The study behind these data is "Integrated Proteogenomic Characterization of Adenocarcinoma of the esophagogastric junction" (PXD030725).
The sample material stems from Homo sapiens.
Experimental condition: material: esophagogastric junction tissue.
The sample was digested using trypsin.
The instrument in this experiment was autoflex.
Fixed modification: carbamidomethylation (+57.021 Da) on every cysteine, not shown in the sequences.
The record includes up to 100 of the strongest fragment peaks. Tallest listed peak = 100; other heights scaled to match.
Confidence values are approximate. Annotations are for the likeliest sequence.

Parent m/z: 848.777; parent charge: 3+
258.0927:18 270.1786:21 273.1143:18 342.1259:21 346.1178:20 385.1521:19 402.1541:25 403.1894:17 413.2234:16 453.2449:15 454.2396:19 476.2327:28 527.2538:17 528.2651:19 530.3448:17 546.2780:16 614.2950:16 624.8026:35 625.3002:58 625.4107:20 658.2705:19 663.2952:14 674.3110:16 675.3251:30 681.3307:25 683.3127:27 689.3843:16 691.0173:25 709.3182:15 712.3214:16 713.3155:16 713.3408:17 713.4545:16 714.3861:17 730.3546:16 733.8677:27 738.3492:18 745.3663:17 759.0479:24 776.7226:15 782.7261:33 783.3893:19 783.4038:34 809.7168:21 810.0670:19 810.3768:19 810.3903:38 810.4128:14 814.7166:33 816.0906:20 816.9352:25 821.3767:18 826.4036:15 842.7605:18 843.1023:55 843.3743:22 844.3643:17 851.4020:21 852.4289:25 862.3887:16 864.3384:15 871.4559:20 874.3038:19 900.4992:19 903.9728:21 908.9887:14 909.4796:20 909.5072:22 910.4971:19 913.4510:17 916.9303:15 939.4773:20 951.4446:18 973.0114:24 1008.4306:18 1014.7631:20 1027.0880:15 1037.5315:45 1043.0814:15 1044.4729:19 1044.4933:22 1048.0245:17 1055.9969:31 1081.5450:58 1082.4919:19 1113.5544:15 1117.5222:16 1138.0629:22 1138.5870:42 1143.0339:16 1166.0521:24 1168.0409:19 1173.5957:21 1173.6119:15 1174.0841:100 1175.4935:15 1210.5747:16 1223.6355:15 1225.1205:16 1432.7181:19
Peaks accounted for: 843.1023: precursor-NH3(3+) | 1037.5315: y18(2+) | 782.7261: y21(3+) | 1055.9969: b20-H2O(2+) | 973.0114: y17(2+) | 759.0479: y20(3+) | 1138.0629: y20(2+) | 843.3743: b16-NH3(2+) | 270.1786: b3 | 1173.5957: y21(2+) | 842.7605: precursor-H2O(3+) | 913.4510: b9 | 713.4545: y6 | 712.3214: b7-NH3 | 453.2449: b5-H2O
First choice: VVANSEEIAFYGGHEVELALLQR (highly likely, 90%)
Modifications: none
Formula: C114H178N30O36
Calculated mass: 2543.3020 Da
Matched intensity: 17%
Bonds covered: 6 of 22
Organism: Homo sapiens
Measured neutral mass: 2543.309 Da
Residues whose order the peaks leave open: N4-S5, E7-A9, F10-E17, L18-R23